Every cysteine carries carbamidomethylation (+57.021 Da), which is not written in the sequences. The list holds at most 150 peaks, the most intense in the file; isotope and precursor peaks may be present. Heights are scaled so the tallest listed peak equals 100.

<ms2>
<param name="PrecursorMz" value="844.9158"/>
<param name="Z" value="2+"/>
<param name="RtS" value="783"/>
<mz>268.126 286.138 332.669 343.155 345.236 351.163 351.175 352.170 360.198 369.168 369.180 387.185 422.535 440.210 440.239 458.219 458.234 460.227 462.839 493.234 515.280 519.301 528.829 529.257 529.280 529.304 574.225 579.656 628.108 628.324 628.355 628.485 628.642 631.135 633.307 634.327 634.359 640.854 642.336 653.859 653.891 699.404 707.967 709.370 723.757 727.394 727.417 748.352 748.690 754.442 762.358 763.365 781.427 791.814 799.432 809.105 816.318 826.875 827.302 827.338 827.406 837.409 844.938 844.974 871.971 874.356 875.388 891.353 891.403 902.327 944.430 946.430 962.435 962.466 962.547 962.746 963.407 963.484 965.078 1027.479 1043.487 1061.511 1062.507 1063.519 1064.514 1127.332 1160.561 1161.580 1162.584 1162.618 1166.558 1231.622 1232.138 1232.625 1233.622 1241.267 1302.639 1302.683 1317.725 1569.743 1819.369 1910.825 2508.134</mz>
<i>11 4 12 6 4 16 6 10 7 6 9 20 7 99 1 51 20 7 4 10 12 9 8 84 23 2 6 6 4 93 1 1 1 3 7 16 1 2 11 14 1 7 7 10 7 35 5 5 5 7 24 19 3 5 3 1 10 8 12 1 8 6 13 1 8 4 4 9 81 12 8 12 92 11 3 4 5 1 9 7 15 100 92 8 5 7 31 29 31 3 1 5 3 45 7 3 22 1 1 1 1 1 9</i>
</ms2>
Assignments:
* 633.307 = y5
* 762.358 = y6
* 891.403 = y7
* 962.435 = y8
* 1061.511 = y9
* 1160.561 = y10
* 1231.622 = y11
* 1302.639 = y12
* 286.138 = b3
* 387.185 = b4
* 458.219 = b5
* 529.257 = b6
* 628.324 = b7
* 727.394 = b8
* 944.430 = y8-H2O
* 1043.487 = y9-H2O
* 268.126 = b3-H2O
* 369.180 = b4-H2O
* 440.210 = b5-H2O
* 763.365 = y6 M+1
* 1062.507 = y9 M+1
* 1063.519 = y9 M+2
* 1064.514 = y9 M+3
Best match: (+42.01)-AATTAAVVAEEDTELR [99%]
Chemical formula: C70H117N19O29; Monoisotopic mass: 1687.8265 Da; Error: -5.6 ppm; Share of listed intensity explained: 61%; Backbone bonds with an ion: 9 of 15; Measured neutral mass: 1687.817 Da

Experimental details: Origin (species): Mus musculus. The proteins were cleaved with trypsin. Acquisition was done on timsTOF Pro.